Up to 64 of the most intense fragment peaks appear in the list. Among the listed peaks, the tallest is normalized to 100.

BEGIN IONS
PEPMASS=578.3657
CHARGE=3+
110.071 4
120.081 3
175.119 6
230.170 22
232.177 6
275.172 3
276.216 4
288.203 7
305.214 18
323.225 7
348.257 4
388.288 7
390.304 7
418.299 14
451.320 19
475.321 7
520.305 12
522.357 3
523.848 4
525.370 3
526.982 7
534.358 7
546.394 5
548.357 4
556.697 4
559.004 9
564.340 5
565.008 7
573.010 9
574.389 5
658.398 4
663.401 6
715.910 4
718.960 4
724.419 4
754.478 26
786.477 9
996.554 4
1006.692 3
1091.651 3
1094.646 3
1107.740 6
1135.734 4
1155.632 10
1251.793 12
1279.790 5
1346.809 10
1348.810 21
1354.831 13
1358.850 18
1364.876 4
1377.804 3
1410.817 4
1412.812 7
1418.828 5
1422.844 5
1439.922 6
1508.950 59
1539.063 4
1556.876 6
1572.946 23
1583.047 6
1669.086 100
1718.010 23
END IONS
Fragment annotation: 305.214 [tag ion], 390.304 [a(1)+], 418.299 [b(1)+], 451.320 [y(1)+], 475.321 [b(2)+], 534.358 [y(2)-CH4SO+], 546.394 [a(3)+], 574.389 [b(3)+], 658.398 [y(6)++], 663.401 [y(3)-CH4SO+], 1006.692 [b(4)+], 1107.740 [a(5)+], 1135.734 [b(5)+], 1251.793 [y(6)-CH4SO+]
Call: [+304.2071]-LGVK[+304.2071]EM[+15.9949]K[+304.2071] 0.90
Mods: a TMTpro tag on the N-terminus, a TMTpro tag on K4, oxidation on M6 and a TMTpro tag on K7
Elemental formula: C59[13C]21H140N12[15N]6O20S
Calculated monoisotopic mass: 1732.0739 Da
Explained intensity: 18%
Backbone bonds with an ion: 6 of 6
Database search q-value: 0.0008
Taxon: Mus musculus
Measured neutral mass: 1732.075 Da

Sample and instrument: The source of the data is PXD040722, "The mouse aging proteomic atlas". Biological source: Mus musculus. Conditions of this sample: strain: C57BL/6J; genotype: wild type; mixed in run: ages 6, 15, 24 and 30 months. Digested with trypsin. Spectra were acquired on Orbitrap Fusion Lumos.